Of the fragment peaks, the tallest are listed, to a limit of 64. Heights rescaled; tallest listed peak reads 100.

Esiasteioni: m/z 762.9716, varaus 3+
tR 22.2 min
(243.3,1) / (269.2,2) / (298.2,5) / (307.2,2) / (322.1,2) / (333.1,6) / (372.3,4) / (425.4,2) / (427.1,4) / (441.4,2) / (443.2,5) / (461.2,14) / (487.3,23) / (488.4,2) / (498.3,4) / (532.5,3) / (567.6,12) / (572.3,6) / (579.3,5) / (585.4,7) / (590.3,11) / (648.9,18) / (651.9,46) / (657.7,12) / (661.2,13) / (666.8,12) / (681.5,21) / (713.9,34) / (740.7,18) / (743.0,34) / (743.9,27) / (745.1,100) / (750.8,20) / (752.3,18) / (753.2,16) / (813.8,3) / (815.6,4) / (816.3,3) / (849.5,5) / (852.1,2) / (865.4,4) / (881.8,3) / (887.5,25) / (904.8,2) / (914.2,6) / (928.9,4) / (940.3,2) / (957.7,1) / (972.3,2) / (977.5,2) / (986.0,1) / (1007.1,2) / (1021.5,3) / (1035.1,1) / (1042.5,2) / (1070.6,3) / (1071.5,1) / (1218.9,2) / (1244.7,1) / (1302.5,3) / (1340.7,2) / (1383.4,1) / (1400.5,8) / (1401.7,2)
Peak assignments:
  333.1 y4
  461.2 y5
  590.3 y6
  661.2 y7
  887.5 y9
  372.3 b2
  487.3 b3
  681.5 b5
  752.3 b6
  1400.5 b11
  813.8 b13++
  849.5 b14++
  914.2 b15++
  1070.6 b19++
  443.2 y5-H2O
  572.3 y6-H2O
  1302.5 b11-H3PO4
  651.9 b11-H3PO4++
  904.8 b15-H2O++
  928.9 b16-H3PO4++
  1021.5 b19-H3PO4++
  740.7 b12-H2O++ or b12-NH3++
  488.4 b3 M+1
Sequences that fit:
#1 [+229.1629]-AADPPAENS[+79.9663]S[+79.9663]APEAEQGGAE, confident, 99%
Chemical formula: C84[13C]4H138N23[15N]O43P2 | Calculated monoisotopic mass: 2285.8929 Da | Intensity explained: 41% | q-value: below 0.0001 | Protein: Y-box-binding protein 1 (YBX1, P67809) | Residues: 305-324 | Neutral mass: 2285.893 Da

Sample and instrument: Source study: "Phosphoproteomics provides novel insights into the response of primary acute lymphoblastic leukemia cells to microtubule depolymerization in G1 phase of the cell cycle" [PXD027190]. Species: Homo sapiens. Sample conditions: strain: ALL-5 primary acute lymphoblastic leukemia cells; material: cells (G1 phase, elutriated); health: acute lymphoblastic leukemia; medium: Iscove's Modified Dulbecco's Medium with supplements; extract: phosphopeptide enriched (TiO2 and Fe-NTA). Digestion: trypsin. The instrument in this experiment was Orbitrap Fusion Lumos. Fragment m/z values are accurate only to about 0.5.